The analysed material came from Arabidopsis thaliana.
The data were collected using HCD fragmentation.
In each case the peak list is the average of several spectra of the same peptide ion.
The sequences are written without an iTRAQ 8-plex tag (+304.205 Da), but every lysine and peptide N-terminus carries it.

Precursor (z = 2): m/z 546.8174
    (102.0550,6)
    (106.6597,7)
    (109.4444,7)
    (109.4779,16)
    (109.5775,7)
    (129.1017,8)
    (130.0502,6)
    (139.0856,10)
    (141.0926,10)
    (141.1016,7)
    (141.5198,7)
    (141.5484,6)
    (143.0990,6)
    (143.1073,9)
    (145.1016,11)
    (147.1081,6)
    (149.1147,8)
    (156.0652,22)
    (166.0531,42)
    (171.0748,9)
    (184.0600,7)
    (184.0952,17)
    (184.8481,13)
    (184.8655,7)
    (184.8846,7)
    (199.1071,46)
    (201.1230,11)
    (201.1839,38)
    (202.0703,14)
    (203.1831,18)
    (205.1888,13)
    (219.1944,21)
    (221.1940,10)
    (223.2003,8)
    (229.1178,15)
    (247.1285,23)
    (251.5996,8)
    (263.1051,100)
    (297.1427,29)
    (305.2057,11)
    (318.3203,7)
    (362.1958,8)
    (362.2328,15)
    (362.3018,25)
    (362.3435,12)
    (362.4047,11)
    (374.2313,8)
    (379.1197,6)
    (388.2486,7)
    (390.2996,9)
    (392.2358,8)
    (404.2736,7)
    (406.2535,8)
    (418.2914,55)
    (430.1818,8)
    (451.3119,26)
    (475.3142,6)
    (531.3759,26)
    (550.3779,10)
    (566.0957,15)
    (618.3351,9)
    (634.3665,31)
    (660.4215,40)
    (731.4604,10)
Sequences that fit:
  LIEAVPM(+15.99) (very strong)
Modifications: oxidation on M7
Calculated mass: 1091.6203 Da
Explained intensity: 34%
Backbone bonds with an ion: 6 of 6
Protein match: Magnesium protoporphyrin IX methyltransferase, chloroplastic (CHLM, Q9SW18)
Residues: 306-312
Protein's organism: Arabidopsis thaliana
Residues the ladder does not order: none
Interpreted peaks: 102.0550 [imm. E], 166.0531 [y1+], 199.1071 [y2-CH4SO+], 263.1051 [y2+], 390.2996 [a1+], 418.2914 [b1+], 531.3759 [b2+], 660.4215 [b3+], 731.4604 [b4+]